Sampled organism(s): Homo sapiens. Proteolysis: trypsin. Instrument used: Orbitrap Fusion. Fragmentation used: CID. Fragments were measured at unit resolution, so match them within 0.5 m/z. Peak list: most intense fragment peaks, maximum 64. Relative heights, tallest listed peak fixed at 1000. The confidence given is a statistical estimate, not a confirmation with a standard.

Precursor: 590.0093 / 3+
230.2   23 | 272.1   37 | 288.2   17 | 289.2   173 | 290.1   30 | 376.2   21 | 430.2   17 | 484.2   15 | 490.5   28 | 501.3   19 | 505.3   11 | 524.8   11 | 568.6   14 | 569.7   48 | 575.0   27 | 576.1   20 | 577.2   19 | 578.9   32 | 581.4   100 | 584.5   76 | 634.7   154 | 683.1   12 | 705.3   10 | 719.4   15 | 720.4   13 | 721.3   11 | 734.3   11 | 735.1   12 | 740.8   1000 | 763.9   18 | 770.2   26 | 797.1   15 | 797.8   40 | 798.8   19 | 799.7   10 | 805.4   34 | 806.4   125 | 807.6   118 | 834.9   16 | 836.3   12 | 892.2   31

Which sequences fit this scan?
[+229.1629]-TVFGYLK[+229.1629]PDNR (99%)

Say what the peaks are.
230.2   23 [none] | 272.1   37 [y2-NH3] | 288.2   17 [none] | 289.2   173 [y2] | 290.1   30 [none] | 376.2   21 [none] | 430.2   17 [none] | 484.2   15 [none] | 490.5   28 [none] | 501.3   19 [none] | 505.3   11 [none] | 524.8   11 [none] | 568.6   14 [none] | 569.7   48 [none] | 575.0   27 [none] | 576.1   20 [none] | 577.2   19 [none] | 578.9   32 [none] | 581.4   100 [none] | 584.5   76 [none] | 634.7   154 [b7²⁺] | 683.1   12 [none] | 705.3   10 [none] | 719.4   15 [none] | 720.4   13 [none] | 721.3   11 [none] | 734.3   11 [none] | 735.1   12 [none] | 740.8   1000 [b9²⁺] | 763.9   18 [none] | 770.2   26 [none] | 797.1   15 [none] | 797.8   40 [none] | 798.8   19 [none] | 799.7   10 [none] | 805.4   34 [none] | 806.4   125 [none] | 807.6   118 [none] | 834.9   16 [none] | 836.3   12 [none] | 892.2   31 [none]

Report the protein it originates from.
Sex comb on midleg-like protein 2 (SCML2, Q9UQR0), residues 408 to 418.

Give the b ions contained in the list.
b7 and b9.

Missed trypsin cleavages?
None present.